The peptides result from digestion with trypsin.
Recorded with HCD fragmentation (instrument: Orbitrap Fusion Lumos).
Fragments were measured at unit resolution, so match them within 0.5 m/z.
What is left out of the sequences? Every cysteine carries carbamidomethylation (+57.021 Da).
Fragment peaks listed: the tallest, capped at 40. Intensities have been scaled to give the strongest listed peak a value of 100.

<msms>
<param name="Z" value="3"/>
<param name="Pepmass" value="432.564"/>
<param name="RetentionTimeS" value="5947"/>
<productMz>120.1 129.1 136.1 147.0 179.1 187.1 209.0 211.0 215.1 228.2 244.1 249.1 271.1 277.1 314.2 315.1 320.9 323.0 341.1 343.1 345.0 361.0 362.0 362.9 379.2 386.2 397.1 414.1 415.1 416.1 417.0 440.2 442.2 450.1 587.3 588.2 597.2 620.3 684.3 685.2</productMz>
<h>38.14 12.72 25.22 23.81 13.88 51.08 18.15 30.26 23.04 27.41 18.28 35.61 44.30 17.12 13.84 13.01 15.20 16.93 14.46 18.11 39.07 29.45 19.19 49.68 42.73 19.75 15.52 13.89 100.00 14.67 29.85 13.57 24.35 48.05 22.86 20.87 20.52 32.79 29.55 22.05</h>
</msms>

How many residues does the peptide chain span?
Number of residues: 12.

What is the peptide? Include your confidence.
TLVQVASFAM[+15.9949]GR
Chance of being right: 0.99

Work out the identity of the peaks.
imm. F (120.1), a2 (187.1), b2 (215.1), b3 (314.2), b7-H2O 2+ (341.1), y6 2+ (343.1), y3 (379.2), b4 (442.2), y4 (450.1), y5 (597.2), y6 (684.3)

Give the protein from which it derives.
Cholesterol side-chain cleavage enzyme, mitochondrial (Cyp11a1, Q9QZ82), residues 409 to 420.

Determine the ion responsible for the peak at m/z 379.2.
mz=379.2; ion=y3; description=the last 3 residues (MGR), charge 1+

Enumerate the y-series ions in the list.
y3, y4, y5 and y6.

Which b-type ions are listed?
b2, b3 and b4.